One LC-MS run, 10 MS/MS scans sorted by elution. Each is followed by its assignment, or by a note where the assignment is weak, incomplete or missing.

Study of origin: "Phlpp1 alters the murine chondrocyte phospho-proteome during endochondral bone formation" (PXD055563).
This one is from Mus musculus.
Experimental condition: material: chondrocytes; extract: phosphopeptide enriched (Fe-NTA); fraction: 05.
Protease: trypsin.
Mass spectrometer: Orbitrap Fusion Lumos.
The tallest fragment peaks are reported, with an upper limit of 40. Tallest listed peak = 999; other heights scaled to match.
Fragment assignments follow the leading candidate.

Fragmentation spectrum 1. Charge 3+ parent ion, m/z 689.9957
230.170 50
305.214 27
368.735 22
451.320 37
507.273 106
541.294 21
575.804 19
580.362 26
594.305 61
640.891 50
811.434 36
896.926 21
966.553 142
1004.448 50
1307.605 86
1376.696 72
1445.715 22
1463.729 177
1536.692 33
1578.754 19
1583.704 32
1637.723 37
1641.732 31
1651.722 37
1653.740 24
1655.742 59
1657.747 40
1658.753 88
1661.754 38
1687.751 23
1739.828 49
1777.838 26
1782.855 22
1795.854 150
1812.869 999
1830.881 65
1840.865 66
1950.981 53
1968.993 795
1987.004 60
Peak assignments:
| m/z | ion |
|---|---|
| 305.214 | intact tag |
| 368.735 | y3(2+) |
| 451.320 | y1 |
| 507.273 | b2 |
| 541.294 | y6(2+) |
| 575.804 | y7-98(2+) |
| 580.362 | y2 |
| 594.305 | b3 |
| 966.553 | y5 |
| 1004.448 | b7-98 |
| 1376.696 | y9-98 |
| 1463.729 | y10-98 |
| 1578.754 | y11-98 |
Matches:
  [TMTpro]-SDSPES[Phospho]DTEREK[TMTpro] (confidence 0.99)
Elemental formula: C69[13C]14H137N18[15N]4O36P
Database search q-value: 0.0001
Species: Mus musculus
Neutral mass: 2066.965 Da
Order taken from the database: S1-D2, P4-S6, T8-E9

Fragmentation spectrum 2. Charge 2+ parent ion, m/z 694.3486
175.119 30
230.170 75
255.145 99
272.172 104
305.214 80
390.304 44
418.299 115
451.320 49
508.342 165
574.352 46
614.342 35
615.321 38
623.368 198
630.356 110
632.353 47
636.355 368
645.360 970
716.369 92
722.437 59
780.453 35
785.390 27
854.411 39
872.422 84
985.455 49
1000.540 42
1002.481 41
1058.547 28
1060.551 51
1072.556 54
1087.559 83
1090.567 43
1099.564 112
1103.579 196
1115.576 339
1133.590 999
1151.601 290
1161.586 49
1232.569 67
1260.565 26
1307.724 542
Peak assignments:
| m/z | ion |
|---|---|
| 175.119 | y1 |
| 255.145 | y2-17 |
| 272.172 | y2 |
| 305.214 | intact tag |
| 390.304 | a1 |
| 418.299 | b1 |
| 574.352 | b3-98 |
| 615.321 | y6 |
| 645.360 | parent-98(2+) |
| 716.369 | y7 |
| 785.390 | y8-98 |
| 872.422 | y9-98 |
Matches:
  [TMTpro]-LSS[Phospho]TGGQTPR (confidence 0.75)
  [TMTpro]-LS[Phospho]STGGQTPR (confidence 0.25)
The peaks do not settle the modification site.
Species: Mus musculus
Neutral mass: 1386.683 Da

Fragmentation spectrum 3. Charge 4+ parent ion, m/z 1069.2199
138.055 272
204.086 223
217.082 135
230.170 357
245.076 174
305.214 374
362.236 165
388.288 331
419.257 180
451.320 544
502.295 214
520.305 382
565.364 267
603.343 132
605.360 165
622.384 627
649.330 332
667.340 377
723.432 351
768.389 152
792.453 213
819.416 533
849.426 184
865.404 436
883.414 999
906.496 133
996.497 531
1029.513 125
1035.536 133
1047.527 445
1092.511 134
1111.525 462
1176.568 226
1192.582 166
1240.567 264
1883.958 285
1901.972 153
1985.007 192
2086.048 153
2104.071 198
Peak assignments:
| m/z | ion |
|---|---|
| 217.082 | int TD |
| 245.076 | int DE |
| 305.214 | intact tag |
| 362.236 | b1 |
| 419.257 | b2 |
| 451.320 | y1 |
| 502.295 | b3-18 |
| 520.305 | b3 |
| 565.364 | y2 |
| 603.343 | b4-64 |
| 605.360 | y3-17 |
| 622.384 | y3 |
| 649.330 | b4-18 |
| 667.340 | b4 |
| 723.432 | y4 |
| 768.389 | b5 |
| 792.453 | y5-98 |
| 819.416 | b6-64 |
| 865.404 | b6-18 |
| 883.414 | b6 |
| 906.496 | y6-98 |
| 996.497 | b7 |
| 1035.536 | y7-98 |
| 1047.527 | b8-64 |
| 1092.511 | y14(2+) |
| 1111.525 | b8 |
| 1176.568 | b9-64 |
| 1240.567 | b9 |
| 1883.958 | y12-98 |
| 1985.007 | y13-98 |
| 2086.048 | y14-98 |
Matches:
  [TMTpro]-GGTM[Oxidation]TDLDEQDDESM[Oxidation]ETTGK[TMTpro]DEDENS[Phospho]TGNK[TMTpro] (confidence 0.98)
Elemental formula: C148[13C]21H273N38[15N]6O77PS2
Species: Mus musculus
Neutral mass: 4272.850 Da
Order taken from the database: Q10-E16, T17-S26

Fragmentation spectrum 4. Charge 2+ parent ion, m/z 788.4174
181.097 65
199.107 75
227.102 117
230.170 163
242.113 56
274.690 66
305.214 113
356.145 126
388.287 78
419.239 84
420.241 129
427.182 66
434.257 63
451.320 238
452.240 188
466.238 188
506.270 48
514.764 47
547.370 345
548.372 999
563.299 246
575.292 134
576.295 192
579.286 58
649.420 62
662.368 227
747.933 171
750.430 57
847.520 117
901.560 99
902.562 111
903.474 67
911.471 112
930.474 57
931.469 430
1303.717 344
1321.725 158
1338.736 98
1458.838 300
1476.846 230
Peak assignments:
| m/z | ion |
|---|---|
| 242.113 | int PGS |
| 305.214 | intact tag |
| 420.241 | b1 |
| 451.320 | y1 |
| 548.372 | y2 |
| 576.295 | b3-98 |
| 902.562 | y6 |
| 930.474 | b7-98 |
Matches:
  [TMTpro]-DSS[Phospho]PGSLPK[TMTpro] (confidence 0.85)
  [TMTpro]-DS[Phospho]SPGSLPK[TMTpro] (confidence 0.10)
The peaks do not settle the modification site.
Elemental formula: C53[13C]14H113N12[15N]4O24P
Species: Mus musculus
Neutral mass: 1574.820 Da
Order taken from the database: S2-S3, P4-L7

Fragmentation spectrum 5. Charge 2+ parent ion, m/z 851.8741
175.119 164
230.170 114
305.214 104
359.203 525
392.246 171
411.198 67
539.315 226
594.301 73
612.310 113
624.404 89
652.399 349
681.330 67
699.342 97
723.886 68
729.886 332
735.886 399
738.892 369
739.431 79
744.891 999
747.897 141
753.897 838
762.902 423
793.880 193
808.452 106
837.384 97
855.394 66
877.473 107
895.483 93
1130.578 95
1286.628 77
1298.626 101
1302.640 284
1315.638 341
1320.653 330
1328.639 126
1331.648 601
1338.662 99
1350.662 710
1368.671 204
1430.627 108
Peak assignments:
| m/z | ion |
|---|---|
| 175.119 | y1 |
| 305.214 | intact tag |
| 359.203 | y3 |
| 392.246 | b1 |
| 539.315 | b2 |
| 612.310 | y6-98 |
| 624.404 | a3 |
| 652.399 | b3 |
| 699.342 | y7-98 |
| 739.431 | b4 |
| 808.452 | b5-98 |
| 895.483 | b6-98 |
Matches:
  [TMTpro]-SFISS[Phospho]SPSS[Phospho]PSR (confidence 0.75)
  [TMTpro]-SFISS[Phospho]SPS[Phospho]SPSR (confidence 0.10)
  [TMTpro]-SFISSS[Phospho]PSS[Phospho]PSR (confidence 0.05)
The peaks do not settle the modification site.
Species: Mus musculus
Neutral mass: 1701.734 Da

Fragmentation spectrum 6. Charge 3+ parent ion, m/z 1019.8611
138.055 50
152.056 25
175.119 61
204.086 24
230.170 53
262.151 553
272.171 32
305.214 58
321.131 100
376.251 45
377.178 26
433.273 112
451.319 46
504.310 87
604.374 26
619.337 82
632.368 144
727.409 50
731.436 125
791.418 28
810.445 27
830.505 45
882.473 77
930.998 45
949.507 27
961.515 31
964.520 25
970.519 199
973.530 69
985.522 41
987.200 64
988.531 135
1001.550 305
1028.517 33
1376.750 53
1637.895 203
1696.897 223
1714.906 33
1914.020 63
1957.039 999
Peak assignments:
| m/z | ion |
|---|---|
| 175.119 | y1 |
| 262.151 | y2 |
| 305.214 | intact tag |
| 377.178 | y3 |
| 433.273 | b1 |
| 504.310 | b2 |
| 604.374 | a3 |
| 632.368 | b3 |
| 727.409 | y13(2+) |
| 731.436 | b4 |
| 810.445 | y15-18(2+) |
| 830.505 | b5 |
| 882.473 | y17-98(2+) |
| 930.998 | y18-98(2+) |
| 973.530 | y9 |
| 985.522 | b7-17 |
| 987.200 | parent-98(3+) |
| 1028.517 | y19(2+) |
| 1637.895 | y15 |
Matches:
  [TMTpro]-QAQVVGDPPGS[Phospho]PSPVQRPTTLALDSR (confidence 0.55)
  [TMTpro]-QAQVVGDPPGSPS[Phospho]PVQRPTTLALDSR (confidence 0.45)
The peaks do not settle the modification site.
Species: Mus musculus
Neutral mass: 3056.561 Da

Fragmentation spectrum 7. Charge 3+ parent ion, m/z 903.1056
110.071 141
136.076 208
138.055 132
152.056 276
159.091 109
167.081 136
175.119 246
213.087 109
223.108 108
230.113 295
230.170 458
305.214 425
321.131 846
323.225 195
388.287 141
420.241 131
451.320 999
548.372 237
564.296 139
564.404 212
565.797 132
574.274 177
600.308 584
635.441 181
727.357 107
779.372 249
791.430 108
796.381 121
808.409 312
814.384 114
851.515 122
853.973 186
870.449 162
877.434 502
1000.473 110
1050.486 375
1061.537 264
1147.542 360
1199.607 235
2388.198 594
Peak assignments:
| m/z | ion |
|---|---|
| 159.091 | W immonium |
| 305.214 | intact tag |
| 420.241 | b1 |
| 451.320 | y1 |
| 564.404 | y2 |
| 565.797 | b8(2+) |
| 600.308 | b9-98(2+) |
| 635.441 | y3 |
| 791.430 | b4 |
| 851.515 | y5 |
| 870.449 | parent-98(3+) |
| 1199.607 | b9-98 |
Matches:
  [TMTpro]-DNTRPGANS[Phospho]PEM[Oxidation]WSEAIK[TMTpro] (confidence 0.90)
Elemental formula: C100[13C]14H182N27[15N]4O40PS
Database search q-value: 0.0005
Species: Mus musculus
Neutral mass: 2706.295 Da
Order taken from the database: N2-R4, P5-N8, S9-W13, S14-E15

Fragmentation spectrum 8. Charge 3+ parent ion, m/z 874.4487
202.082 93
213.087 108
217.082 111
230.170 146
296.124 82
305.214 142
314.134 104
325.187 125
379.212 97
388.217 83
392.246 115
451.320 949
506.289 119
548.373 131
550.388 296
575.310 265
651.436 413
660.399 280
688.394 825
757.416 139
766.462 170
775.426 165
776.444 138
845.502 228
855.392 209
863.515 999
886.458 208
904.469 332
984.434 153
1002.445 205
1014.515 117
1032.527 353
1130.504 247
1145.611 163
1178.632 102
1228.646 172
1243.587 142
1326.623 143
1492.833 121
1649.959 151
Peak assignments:
| m/z | ion |
|---|---|
| 202.082 | int NS |
| 213.087 | int PD |
| 217.082 | int SE |
| 296.124 | int PDT-18 |
| 305.214 | intact tag |
| 314.134 | int PDT |
| 392.246 | b1 |
| 451.320 | y1 |
| 506.289 | b2 |
| 550.388 | y2 |
| 575.310 | b3-98 |
| 651.436 | y3 |
| 688.394 | b4-98 |
| 766.462 | y4 |
| 775.426 | b5-98 |
| 845.502 | y5-18 |
| 855.392 | b5-18 |
| 863.515 | y5 |
| 904.469 | b6-98 |
| 984.434 | b6-18 |
| 1002.445 | b6 |
| 1032.527 | b7-98 |
| 1130.504 | b7 |
| 1145.611 | b8-98 |
| 1178.632 | y8 |
| 1243.587 | b8 |
| 1326.623 | b9-18 |
Matches:
  [TMTpro]-SNS[Phospho]LSEQLTVNSNPDTVK[TMTpro] (confidence 0.99)
Elemental formula: C95[13C]14H184N25[15N]4O42P
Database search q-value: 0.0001
Species: Mus musculus
Neutral mass: 2620.324 Da
Order taken from the database: S3-E6, T9-V10, N11-N13

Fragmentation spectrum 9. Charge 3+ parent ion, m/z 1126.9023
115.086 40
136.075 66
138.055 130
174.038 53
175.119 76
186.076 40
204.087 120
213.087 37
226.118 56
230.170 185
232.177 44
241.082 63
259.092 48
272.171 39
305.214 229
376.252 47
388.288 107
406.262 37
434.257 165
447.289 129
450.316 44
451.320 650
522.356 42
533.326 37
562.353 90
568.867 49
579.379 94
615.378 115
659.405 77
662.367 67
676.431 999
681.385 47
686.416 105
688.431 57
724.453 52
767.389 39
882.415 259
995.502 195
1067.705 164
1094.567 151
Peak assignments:
| m/z | ion |
|---|---|
| 136.075 | Y immonium |
| 305.214 | intact tag |
| 406.262 | a1 |
| 434.257 | b1 |
| 451.320 | y1 |
| 568.867 | y5-98(2+) |
| 767.389 | b4 |
| 882.415 | b5 |
| 995.502 | b6 |
| 1067.705 | y4 |
| 1094.567 | b7 |
Matches:
  [TMTpro]-EFGEDLVEQNSSYVQDS[Phospho]PSK[TMTpro]K[TMTpro] (confidence 0.85)
Elemental formula: C126[13C]21H232N29[15N]6O52P
Species: Mus musculus
Neutral mass: 3377.685 Da
Order taken from the database: F2-E4, E8-S17, P18-K20

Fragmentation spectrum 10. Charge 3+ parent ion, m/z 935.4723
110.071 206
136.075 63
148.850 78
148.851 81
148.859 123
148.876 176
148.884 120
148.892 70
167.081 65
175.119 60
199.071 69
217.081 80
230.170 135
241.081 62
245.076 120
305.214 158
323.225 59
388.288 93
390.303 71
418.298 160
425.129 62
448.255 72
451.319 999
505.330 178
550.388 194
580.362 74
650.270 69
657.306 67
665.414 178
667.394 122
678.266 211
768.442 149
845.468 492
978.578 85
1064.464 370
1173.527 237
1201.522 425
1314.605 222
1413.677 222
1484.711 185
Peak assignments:
| m/z | ion |
|---|---|
| 305.214 | intact tag |
| 390.303 | a1 |
| 418.298 | b1 |
| 451.319 | y1 |
| 505.330 | b2 |
| 580.362 | y2 |
| 667.394 | y3 |
| 768.442 | y4 |
| 845.468 | b5 |
| 978.578 | y6 |
Matches:
  [TMTpro]-LSPQDPPLAS[Phospho]PATS[Phospho]PLTSEK[TMTpro] (confidence 0.70)
  [TMTpro]-LSPQDPPLAS[Phospho]PAT[Phospho]SPLTSEK[TMTpro] (confidence 0.10)
  [TMTpro]-LSPQDPPLASPAT[Phospho]S[Phospho]PLTSEK[TMTpro] (confidence 0.05)
The peaks do not settle the modification site.
Neutral mass: 2803.395 Da